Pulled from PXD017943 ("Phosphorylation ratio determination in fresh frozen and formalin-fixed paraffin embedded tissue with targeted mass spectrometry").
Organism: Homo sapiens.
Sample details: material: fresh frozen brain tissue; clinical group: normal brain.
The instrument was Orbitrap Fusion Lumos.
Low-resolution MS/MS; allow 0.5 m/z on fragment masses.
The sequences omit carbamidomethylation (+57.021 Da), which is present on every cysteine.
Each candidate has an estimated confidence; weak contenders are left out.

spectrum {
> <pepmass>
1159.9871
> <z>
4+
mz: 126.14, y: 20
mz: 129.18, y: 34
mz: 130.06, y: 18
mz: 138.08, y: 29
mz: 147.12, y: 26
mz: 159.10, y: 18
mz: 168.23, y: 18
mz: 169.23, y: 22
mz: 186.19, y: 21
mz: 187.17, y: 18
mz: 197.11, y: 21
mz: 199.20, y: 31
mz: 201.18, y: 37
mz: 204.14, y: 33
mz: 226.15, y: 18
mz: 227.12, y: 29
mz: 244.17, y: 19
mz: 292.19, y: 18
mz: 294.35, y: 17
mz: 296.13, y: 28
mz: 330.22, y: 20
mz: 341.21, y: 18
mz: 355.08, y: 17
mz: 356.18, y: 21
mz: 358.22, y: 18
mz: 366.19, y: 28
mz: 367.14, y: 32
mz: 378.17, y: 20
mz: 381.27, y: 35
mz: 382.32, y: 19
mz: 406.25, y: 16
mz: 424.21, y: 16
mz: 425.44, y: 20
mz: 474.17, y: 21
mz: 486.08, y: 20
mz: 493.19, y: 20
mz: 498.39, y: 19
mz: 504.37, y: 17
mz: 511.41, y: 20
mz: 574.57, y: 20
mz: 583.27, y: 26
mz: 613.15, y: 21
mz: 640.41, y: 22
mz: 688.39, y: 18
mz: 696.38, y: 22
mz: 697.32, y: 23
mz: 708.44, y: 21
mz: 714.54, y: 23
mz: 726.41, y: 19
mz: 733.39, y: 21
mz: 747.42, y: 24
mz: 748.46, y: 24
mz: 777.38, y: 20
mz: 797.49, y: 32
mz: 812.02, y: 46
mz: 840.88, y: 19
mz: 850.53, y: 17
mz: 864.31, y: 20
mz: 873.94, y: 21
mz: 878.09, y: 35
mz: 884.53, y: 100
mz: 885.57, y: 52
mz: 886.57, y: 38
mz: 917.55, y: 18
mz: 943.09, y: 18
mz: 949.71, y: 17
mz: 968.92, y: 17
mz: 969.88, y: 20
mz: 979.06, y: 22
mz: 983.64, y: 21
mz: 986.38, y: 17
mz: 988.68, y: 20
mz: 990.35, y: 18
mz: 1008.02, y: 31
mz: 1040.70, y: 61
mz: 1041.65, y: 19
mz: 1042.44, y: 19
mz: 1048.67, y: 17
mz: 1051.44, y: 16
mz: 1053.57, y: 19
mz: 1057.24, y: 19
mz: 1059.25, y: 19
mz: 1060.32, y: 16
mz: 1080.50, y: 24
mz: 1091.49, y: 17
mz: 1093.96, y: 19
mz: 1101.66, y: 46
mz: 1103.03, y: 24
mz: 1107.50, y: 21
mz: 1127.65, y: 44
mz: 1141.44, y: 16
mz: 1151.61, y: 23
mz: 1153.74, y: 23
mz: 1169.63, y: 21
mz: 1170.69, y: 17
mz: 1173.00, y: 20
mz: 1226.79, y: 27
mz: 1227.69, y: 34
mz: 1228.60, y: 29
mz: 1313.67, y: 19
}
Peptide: DKETGTDGILAGSQEHDPGQGSSS(+79.97)PEQAGS(+79.97)PTEGEGVSTWESFK (35%); else DKETGTDGILAGSQEHDPGQGS(+79.97)SSPEQAGS(+79.97)PTEGEGVSTWESFK (15%); else DKETGTDGILAGSQEHDPGQGSS(+79.97)SPEQAGS(+79.97)PTEGEGVSTWESFK (10%); else DKETGTDGILAGSQEHDPGQGS(+79.97)SS(+79.97)PEQAGSPTEGEGVSTWESFK (10%)
Too few site-determining ions to place the modification firmly.
Measured neutral mass: 4635.919 Da
Fragment matches for the first candidate: y1 147.12; y2 294.35; y3 381.27; y5 696.38; y6 797.49; y7 884.53; y8 983.64; y9 1040.70; y10 1169.63; y11 1226.79; b2 244.17; b7 747.42; b9 917.55; b11 1101.66; b17^2 878.09; y1-H2O 129.18; y10-H2O 1151.61; b13-H2O 1227.69; immonium W 159.10; y7 13C 885.57; y9 13C 1041.65; y10 13C 1170.69; b13-H2O 13C 1228.60